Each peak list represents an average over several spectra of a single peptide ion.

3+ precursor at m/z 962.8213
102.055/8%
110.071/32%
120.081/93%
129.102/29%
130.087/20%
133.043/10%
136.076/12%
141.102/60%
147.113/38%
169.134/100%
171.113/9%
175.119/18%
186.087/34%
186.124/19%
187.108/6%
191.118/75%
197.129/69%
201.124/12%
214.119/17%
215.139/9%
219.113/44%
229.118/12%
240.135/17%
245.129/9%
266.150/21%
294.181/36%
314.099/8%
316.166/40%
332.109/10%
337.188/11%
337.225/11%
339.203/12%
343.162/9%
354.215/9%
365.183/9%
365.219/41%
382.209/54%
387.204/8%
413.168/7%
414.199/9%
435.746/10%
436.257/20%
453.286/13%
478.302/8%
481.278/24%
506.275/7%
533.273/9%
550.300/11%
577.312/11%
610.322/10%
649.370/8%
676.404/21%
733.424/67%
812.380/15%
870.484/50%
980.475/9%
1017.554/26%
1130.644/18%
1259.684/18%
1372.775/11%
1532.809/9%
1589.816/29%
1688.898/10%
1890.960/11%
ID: AFPAPVANVESDVGC[Carbamidomethyl]LELFHGPTLAFK
Match confidence: confident
Calculated monoisotopic mass: 2885.4422 Da
Bonds covered: 18 of 26
Protein match: Threonine synthase (thrC, P00934)
Organism: Escherichia coli
Stretches of unproven order: A1-F2, P5-E10, S11-D12, P22-T23
Peak annotations: Imm-E 102.055; Imm-H 110.071; Imm-F 120.081; y1-H2O 129.102; y1-NH3 130.087; Imm-C(cam) 133.043; y1 147.113; internal PV-CO 169.134; internal VA 171.113; internal AN 186.087; internal NV-CO 186.124; a2 191.118; internal PV 197.129; internal VE-CO 201.124; internal NV 214.119; internal TL 215.139; b2 219.113; internal VE 229.118; internal FP 245.129; internal PAP 266.150; y2 294.181; internal ESD-H2O 314.099; b3 316.166; internal ESD 332.109; internal APVA 339.203; internal NVE 343.162; y3 365.219; internal PVAN 382.209; b4 387.204; internal ANVE 414.199; y8++ 435.746; internal PAPVA 436.257; y4 478.302; internal PVANV 481.278; internal PAPVAN 550.300; internal PVANVE 610.322; y6 676.404; y7 733.424; y8 870.484; y9 1017.554; y10 1130.644; y11 1259.684; y12 1372.775; y13 1532.809; y14 1589.816; y15 1688.898; y17 1890.960

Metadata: Sample organism: Escherichia coli. Acquired with HCD fragmentation.